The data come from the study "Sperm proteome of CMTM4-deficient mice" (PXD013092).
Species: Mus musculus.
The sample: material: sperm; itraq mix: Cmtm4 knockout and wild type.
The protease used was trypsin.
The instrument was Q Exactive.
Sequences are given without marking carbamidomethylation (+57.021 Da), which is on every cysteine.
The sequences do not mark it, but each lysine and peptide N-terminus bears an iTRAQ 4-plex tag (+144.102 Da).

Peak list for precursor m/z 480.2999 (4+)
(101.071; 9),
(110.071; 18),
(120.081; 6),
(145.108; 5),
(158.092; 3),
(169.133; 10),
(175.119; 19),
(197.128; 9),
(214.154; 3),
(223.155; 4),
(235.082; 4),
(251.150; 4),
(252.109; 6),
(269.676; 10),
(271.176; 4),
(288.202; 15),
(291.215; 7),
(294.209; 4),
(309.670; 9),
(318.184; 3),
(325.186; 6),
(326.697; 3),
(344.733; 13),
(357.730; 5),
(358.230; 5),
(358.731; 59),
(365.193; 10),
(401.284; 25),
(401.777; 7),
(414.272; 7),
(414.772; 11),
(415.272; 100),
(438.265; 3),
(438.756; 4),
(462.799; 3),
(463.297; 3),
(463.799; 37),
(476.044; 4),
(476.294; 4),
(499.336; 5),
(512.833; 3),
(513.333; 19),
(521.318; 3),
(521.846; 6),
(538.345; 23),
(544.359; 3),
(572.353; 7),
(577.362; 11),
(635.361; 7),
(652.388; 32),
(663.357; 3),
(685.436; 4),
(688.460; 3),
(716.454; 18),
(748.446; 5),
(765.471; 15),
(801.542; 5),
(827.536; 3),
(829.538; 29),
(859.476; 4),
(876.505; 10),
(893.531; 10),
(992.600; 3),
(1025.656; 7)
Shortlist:
1) LKGELPVQINHILR (very strong, 99%)
PTMs: only the fixed ones
Cleavages seen: 11 of 13
Protein: Prominin-2 (Prom2, Q3UUY6)
Protein's organism: Mus musculus
Observed mass: 1917.170 Da
Residues the ladder does not order: L1-G3
Assignments: Q immonium = 101.07, H immonium = 110.07, whole tag = 145.11, y(1)-NH3 = 158.09, internal-PV-CO = 169.13, y(1) = 175.12, internal-PV = 197.13, internal-HI-CO = 223.16, internal-HI = 251.15, internal-NH = 252.11, y(4)++ = 269.68, y(2)-NH3 = 271.18, y(2) = 288.20, b(3)++ = 294.21, y(5)-NH3++ = 318.18, internal-PVQ = 325.19, y(5)++ = 326.70, b(4)++ = 358.73, internal-INH = 365.19, y(3) = 401.28, b(5)++ = 415.27, y(7)-NH3++ = 438.76, b(6)++ = 463.80, parent-NH3++++ = 476.04, parent-NH3++++ iso1 = 476.29, b(7)++ = 513.33, y(4)-NH3 = 521.32, y(4) = 538.35, internal-KGEL = 572.35, b(8)++ = 577.36, y(5)-NH3 = 635.36, y(5) = 652.39, a(4) = 688.46, b(4) = 716.45, y(6)-NH3 = 748.45, y(6) = 765.47, a(5) = 801.54, b(5) = 829.54, y(7)-NH3 = 876.51, y(7) = 893.53, y(8) = 992.60, b(7) = 1025.66